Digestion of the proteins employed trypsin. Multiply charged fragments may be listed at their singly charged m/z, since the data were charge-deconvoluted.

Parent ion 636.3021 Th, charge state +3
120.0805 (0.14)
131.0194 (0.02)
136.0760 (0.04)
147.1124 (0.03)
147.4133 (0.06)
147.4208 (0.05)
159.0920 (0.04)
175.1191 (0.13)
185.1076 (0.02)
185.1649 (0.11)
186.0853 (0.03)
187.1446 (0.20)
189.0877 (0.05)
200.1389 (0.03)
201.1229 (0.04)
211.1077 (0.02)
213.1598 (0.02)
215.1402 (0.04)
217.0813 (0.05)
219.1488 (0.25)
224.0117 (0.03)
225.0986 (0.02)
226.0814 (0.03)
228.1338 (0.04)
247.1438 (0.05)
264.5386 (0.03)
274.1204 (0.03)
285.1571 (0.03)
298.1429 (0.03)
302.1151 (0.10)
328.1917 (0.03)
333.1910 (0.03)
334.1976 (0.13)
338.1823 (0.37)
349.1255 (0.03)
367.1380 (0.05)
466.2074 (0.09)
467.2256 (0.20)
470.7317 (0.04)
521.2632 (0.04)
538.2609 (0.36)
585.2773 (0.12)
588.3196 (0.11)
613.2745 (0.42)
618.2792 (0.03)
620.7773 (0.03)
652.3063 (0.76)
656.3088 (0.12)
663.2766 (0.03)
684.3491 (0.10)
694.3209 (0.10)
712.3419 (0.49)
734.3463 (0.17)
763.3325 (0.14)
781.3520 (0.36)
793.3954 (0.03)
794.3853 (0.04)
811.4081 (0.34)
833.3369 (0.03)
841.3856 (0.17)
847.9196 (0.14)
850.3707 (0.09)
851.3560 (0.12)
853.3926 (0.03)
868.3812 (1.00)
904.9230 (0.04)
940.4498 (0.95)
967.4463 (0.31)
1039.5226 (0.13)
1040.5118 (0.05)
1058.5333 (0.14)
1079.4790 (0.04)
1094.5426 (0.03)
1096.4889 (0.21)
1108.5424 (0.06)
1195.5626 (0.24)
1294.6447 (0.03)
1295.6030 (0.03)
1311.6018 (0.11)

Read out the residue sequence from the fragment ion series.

Precursor neutral mass is 1905.884 Da (m/z 636.3021, charge state 3+).

y ions in order from the C-terminus, measured from water plus a proton (19.018):
y1 175.1191: +156.1013 = R
y2 338.1823: +163.0632 = Y
y3 467.2256: +129.0433 = E
y4 538.2609: +71.0353 = A
y5 652.3063: +114.0454 = N
y6 781.3520: +129.0457 = E
y7 868.3812: +87.0292 = S
y8 967.4463: +99.0651 = V
y9 1096.4889: +129.0426 = E
y10 1195.5626: +99.0737 = V
y11 1294.6447: +99.0821 = V
From the last y ion to the intact peptide (MH+): 612.25 = a gap, not read here

b-ion series, N-terminus onward, starting at 1.007 (a proton):
b2 247.1438: +246.1365 = maybe F + V; order not shown
b ion 613.2745: +366.1307 = a gap, not read here
b ion 712.3419: +99.0674 = V
b ion 811.4081: +99.0662 = V
b ion 940.4498: +129.0417 = E
b ion 1039.5226: +99.0728 = V

Partial sequence: <246.1365><366.1307>VVEVSENAEYR.

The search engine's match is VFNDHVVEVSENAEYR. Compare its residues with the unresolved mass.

246.1365 Da is VF, whose residues add up to 246.137.
366.1307 Da is NDH, whose residues add up to 366.129.
The whole peptide comes to 1905.886 Da, against 1905.884 measured.

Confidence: near certain, 99%
Ion assignments:
175.1191  y1 +R
338.1823  y2 +Y
467.2256  y3 +E
538.2609  y4 +A
652.3063  y5 +N
781.3520  y6 +E
868.3812  y7 +S
967.4463  y8 +V
1096.4889  y9 +E
1195.5626  y10 +V
1294.6447  y11 +V
247.1438  b2 +VF
613.2745  b5 +NDH
712.3419  b6 +V
811.4081  b7 +V
940.4498  b8 +E
470.7317  b8++
1039.5226  b9 +V
763.3325  y6-H2O
850.3707  y7-H2O
851.3560  y7-NH3
1079.4790  y9-NH3
793.3954  b7-H2O
794.3853  b7-NH3
1108.5424  b10-H2O
219.1488  a2
333.1910  a3
585.2773  a5
684.3491  a6
189.0877  int SE-CO
217.0813  int SE
367.1380  int NDH
466.2074  int NDHV
120.0805  immonium F
136.0760  immonium Y